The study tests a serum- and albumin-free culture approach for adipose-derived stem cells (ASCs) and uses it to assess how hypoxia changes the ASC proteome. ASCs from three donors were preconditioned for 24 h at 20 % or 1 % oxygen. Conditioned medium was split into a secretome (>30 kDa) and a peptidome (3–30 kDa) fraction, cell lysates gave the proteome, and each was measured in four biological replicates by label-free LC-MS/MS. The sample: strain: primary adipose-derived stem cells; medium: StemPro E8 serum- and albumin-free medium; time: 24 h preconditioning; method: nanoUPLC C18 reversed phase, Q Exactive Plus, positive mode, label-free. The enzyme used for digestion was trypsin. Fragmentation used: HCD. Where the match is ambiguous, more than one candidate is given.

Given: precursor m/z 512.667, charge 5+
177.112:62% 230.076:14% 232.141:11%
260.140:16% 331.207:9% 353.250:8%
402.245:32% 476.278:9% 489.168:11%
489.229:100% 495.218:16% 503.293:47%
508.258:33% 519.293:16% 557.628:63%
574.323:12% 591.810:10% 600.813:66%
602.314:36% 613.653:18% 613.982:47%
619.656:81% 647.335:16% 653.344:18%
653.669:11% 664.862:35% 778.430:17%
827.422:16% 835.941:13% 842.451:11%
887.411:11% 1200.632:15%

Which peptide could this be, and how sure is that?
KSASDLTWDNLKGKKSC(cam)HTAVGR - confident

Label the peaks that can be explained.
| m/z | ion |
|---|---|
| 489.229 | b5 |
| 619.656 | y16³⁺ |
| 600.813 | y11²⁺ |
| 557.628 | y15³⁺ |
| 503.293 | y5 |
| 602.314 | b6 |
| 664.862 | y12²⁺ |
| 508.258 | y9²⁺ |
| 402.245 | y4 |
| 653.344 | y17³⁺ |
| 778.430 | y14²⁺ |
| 519.293 | y14³⁺ |
| 827.422 | y15-NH3²⁺ |
| 1200.632 | y11 |
| 230.076 | int(DN) |
| 835.941 | y15²⁺ |
| 232.141 | y2 |
| 887.411 | y8 |
| 591.810 | y11-H2O²⁺ |
| 331.207 | y3 |

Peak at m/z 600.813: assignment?
Peak m/z 600.813 -> y11²⁺: the last 11 residues (GKKSCHTAVGR), charge 2+.

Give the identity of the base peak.
What appears at m/z 489.229 is b5, namely the first 5 residues (KSASD), charge 1+.